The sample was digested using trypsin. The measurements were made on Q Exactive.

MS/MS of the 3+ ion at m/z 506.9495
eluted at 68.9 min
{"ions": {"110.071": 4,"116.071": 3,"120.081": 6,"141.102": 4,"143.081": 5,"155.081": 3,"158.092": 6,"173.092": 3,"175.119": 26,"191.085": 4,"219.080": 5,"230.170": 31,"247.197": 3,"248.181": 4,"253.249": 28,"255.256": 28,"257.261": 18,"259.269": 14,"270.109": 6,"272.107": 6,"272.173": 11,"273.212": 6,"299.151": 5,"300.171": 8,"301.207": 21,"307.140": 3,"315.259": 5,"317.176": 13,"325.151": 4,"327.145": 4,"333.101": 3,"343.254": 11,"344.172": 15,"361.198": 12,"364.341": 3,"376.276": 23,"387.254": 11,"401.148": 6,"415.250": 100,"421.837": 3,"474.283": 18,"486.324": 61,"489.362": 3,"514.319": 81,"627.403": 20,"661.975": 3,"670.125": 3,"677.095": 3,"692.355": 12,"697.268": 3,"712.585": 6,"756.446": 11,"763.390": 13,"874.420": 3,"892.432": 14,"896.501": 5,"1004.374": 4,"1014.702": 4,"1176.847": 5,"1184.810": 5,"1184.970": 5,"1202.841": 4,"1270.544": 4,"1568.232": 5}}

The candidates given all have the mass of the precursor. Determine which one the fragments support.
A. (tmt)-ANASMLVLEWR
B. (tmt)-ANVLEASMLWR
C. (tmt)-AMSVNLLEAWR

Best fit: B
The number of matched b and y ions is 4 for A, 11 for B and 3 for C.

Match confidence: 0.99
Fragment assignments: 175.119: y1 +R; 361.198: y2 +W; 474.283: y3 +L; 692.355: y5 +SM; 763.390: y6 +A; 892.432: y7 +E; 301.207: b1 +(tmt)-A; 415.250: b2 +N; 514.319: b3 +V; 627.403: b4 +L; 756.446: b5 +E; 158.092: y1-NH3; 344.172: y2-NH3; 874.420: y7-H2O; 896.501: b7-H2O; 273.212: a1; 387.254: a2; 486.324: a3; 191.085: internal-SM-CO; 219.080: internal-SM; 272.173: internal-LW-CO; 300.171: internal-LW; 230.170: tag ion